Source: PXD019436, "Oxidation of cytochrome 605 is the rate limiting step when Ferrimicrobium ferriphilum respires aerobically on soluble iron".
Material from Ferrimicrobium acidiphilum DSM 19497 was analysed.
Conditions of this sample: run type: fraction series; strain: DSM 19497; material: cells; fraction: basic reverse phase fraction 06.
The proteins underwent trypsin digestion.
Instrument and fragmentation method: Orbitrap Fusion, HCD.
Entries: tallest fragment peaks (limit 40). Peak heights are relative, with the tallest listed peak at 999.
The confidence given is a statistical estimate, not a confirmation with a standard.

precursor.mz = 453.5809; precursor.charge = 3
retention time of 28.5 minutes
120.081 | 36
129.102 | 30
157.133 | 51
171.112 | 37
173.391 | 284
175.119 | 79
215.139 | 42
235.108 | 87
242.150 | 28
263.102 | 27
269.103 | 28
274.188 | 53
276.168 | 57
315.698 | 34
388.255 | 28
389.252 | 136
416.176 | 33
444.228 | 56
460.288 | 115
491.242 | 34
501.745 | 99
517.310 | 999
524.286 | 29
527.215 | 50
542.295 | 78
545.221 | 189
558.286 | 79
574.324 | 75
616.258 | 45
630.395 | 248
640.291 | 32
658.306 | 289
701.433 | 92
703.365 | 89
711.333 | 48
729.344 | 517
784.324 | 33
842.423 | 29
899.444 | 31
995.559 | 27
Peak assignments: int. IG at 171.112 | y1 at 175.119 | int. LT at 215.139 | int. AIG at 242.150 | y2 at 276.168 | y6^2 at 315.698 | y3 at 389.252 | b4 at 416.176 | y4 at 460.288 | y5 at 517.310 | b5-H2O at 527.215 | b11^2 at 542.295 | b5 at 545.221 | y6 at 630.395 | b6-H2O at 640.291 | b6 at 658.306 | y7 at 701.433 | b7-H2O at 711.333 | b7 at 729.344 | b8 at 842.423 | b9 at 899.444
Suggested sequence: KDGDQ(+0.98)IAIGALTR, probability 0.99
Mods: deamidation on Q5 | Molecular formula: C57H99N17O21 | Mass error: +0.5 ppm | Share of listed intensity explained: 73% | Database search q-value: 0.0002 | Order not fixed by the main ion series: K1-D4